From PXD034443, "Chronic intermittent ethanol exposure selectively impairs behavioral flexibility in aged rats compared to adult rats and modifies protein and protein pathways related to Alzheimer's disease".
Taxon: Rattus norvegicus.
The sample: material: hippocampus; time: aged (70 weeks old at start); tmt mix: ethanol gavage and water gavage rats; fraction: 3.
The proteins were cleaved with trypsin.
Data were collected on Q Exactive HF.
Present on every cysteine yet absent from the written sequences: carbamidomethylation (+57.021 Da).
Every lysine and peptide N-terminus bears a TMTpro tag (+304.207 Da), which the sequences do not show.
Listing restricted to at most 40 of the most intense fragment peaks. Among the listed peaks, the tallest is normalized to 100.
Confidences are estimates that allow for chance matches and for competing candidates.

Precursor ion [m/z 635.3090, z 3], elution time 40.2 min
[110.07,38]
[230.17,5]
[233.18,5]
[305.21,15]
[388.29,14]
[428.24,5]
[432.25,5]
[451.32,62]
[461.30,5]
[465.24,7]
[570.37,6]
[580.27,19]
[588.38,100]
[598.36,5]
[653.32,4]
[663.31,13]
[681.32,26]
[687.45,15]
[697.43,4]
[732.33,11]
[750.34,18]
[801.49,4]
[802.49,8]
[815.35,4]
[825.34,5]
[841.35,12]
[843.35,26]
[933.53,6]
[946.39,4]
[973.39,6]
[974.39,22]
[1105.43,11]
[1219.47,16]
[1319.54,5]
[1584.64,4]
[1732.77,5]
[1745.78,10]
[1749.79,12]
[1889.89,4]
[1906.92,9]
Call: CDTCMMNVHK [99%]
Elemental formula: C65[13C]14H132N18[15N]4O23S4; Mass error: -0.9 ppm; Cleavages seen: 8 of 9; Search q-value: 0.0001; Order not shown by the fragments: none
Marked peaks:
[110.07,38] <imm. H>
[230.17,5] <unassigned>
[233.18,5] <unassigned>
[305.21,15] <intact tag>
[388.29,14] <unassigned>
[428.24,5] <unassigned>
[432.25,5] <unassigned>
[451.32,62] <y1>
[461.30,5] <unassigned>
[465.24,7] <b1>
[570.37,6] <y2-H2O>
[580.27,19] <b2>
[588.38,100] <y2>
[598.36,5] <unassigned>
[653.32,4] <a3>
[663.31,13] <b3-H2O>
[681.32,26] <b3>
[687.45,15] <y3>
[697.43,4] <unassigned>
[732.33,11] <unassigned>
[750.34,18] <unassigned>
[801.49,4] <y4>
[802.49,8] <unassigned>
[815.35,4] <unassigned>
[825.34,5] <unassigned>
[841.35,12] <b4>
[843.35,26] <unassigned>
[933.53,6] <unassigned>
[946.39,4] <unassigned>
[973.39,6] <unassigned>
[974.39,22] <unassigned>
[1105.43,11] <unassigned>
[1219.47,16] <unassigned>
[1319.54,5] <unassigned>
[1584.64,4] <unassigned>
[1732.77,5] <unassigned>
[1745.78,10] <unassigned>
[1749.79,12] <unassigned>
[1889.89,4] <unassigned>
[1906.92,9] <unassigned>